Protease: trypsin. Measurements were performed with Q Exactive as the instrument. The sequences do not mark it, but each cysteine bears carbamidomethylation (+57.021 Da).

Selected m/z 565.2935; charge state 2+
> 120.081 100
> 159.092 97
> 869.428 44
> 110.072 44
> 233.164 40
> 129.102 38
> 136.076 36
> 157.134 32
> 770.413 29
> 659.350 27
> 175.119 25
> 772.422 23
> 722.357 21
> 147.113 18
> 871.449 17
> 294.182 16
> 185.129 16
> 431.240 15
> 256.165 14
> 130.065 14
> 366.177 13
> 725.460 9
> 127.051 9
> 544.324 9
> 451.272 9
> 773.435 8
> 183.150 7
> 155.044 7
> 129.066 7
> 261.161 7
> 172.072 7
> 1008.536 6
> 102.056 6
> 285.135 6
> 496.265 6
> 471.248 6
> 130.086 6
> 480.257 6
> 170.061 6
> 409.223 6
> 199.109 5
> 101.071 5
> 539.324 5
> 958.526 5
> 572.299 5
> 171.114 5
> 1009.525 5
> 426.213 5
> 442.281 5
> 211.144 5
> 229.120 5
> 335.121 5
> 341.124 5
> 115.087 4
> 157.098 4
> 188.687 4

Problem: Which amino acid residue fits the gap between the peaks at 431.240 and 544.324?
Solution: Difference 113.084, in line with leucine or isoleucine (L/I) (residue mass 113.084).

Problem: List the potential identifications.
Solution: GNWLDLHFK
Conf.: 99%

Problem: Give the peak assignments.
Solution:
mz,ion
147.113,y1
294.182,y2
431.240,y3
544.324,y4
659.350,y5
172.072,b2
129.102,y1-H2O
130.086,y1-NH3
471.248,y7-NH3++
155.044,b2-NH3
341.124,b3-NH3
229.120,internal-LD
285.135,internal-HF
366.177,internal-DLH
110.072,imm(H)
120.081,imm(F)
159.092,imm(W)

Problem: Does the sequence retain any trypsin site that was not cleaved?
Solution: Count: 0.